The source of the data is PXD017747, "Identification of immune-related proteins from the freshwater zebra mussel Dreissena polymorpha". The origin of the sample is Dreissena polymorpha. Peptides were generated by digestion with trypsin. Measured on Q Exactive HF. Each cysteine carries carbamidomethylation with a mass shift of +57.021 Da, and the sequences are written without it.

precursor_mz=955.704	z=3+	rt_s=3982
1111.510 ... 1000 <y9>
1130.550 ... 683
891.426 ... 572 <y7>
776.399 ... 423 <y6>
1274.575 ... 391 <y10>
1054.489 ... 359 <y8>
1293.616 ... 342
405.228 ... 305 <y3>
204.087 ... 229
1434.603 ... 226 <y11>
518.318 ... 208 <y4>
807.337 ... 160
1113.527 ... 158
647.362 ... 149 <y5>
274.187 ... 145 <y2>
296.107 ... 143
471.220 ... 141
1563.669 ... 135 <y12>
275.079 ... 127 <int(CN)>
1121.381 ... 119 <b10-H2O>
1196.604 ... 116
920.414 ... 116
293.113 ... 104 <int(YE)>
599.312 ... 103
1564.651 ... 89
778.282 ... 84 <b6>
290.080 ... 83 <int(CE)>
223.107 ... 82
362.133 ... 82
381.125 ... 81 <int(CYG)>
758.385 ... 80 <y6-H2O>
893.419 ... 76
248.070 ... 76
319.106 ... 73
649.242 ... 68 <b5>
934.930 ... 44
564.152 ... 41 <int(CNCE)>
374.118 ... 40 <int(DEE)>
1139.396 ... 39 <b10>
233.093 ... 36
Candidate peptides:
1) LTCNCECGGSYECYGYDEEIMVR, probability 99%
Theoretical neutral mass: 2864.0856 Da
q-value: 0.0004
Protein: Uncharacterized protein (DPMN_031324, A0A9D4RH80)
Residues: 232-254
Measured neutral mass: 2864.090 Da